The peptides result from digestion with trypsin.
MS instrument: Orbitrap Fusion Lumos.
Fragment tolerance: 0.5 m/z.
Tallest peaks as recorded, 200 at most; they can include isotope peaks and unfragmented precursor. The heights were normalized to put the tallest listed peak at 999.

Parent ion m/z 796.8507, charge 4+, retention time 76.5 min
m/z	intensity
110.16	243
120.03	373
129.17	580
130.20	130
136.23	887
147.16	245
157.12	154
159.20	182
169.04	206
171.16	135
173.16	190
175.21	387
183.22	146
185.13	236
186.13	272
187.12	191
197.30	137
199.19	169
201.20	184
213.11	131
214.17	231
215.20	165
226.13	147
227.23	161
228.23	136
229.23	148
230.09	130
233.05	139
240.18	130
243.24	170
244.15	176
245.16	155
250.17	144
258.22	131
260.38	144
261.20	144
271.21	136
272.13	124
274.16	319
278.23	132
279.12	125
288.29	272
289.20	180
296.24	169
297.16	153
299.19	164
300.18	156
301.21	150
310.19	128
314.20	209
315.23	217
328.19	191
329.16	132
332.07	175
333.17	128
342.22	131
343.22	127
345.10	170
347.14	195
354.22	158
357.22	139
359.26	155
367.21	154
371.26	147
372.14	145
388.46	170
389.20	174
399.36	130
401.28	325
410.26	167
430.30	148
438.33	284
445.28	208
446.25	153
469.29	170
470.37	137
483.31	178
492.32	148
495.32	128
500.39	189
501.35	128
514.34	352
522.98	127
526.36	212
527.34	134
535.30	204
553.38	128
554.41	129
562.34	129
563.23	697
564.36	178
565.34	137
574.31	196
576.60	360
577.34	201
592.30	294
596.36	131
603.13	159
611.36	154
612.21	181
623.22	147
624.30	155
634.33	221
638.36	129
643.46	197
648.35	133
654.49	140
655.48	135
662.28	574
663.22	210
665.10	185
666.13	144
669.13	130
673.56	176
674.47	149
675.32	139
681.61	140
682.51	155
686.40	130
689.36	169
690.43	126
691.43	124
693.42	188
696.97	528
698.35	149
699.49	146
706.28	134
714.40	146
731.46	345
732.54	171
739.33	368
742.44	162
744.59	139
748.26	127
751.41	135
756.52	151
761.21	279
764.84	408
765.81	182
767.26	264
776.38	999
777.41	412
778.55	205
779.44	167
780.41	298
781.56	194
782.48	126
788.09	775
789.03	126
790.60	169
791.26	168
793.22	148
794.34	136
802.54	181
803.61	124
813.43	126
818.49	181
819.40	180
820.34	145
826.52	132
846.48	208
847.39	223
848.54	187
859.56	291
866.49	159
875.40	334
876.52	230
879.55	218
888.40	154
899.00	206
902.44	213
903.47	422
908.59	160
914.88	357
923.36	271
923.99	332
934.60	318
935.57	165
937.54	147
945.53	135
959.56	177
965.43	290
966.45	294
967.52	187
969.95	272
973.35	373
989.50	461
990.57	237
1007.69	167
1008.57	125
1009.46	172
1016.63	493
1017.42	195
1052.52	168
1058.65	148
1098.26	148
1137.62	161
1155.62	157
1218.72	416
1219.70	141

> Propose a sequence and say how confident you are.
1. DPTYDFYDNDAAC(+57.02)RPYTSEGDGC(+57.02)ILIR - 99%

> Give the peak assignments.
175.21 → y1
288.29 → y2
401.28 → y3
514.34 → y4
731.46 → y6
846.48 → y7
903.47 → y8
899.00 → y15^2
934.60 → y16^2
969.95 → y17^2
213.11 → b2
314.20 → b3
592.30 → b5
739.33 → b6
902.44 → b7
185.13 → a2
120.03 → imm(F)
136.23 → imm(Y)
732.54 → y6 isotope

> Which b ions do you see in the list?
b2, b3, b5, b6 and b7.

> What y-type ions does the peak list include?
y1, y2, y3, y4, y6, y7, y8, y15, y16 and y17.

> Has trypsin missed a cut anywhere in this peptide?
Count: 0.

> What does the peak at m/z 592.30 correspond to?
m/z 592.30: b5, the first 5 residues (DPTYD), charge 1+.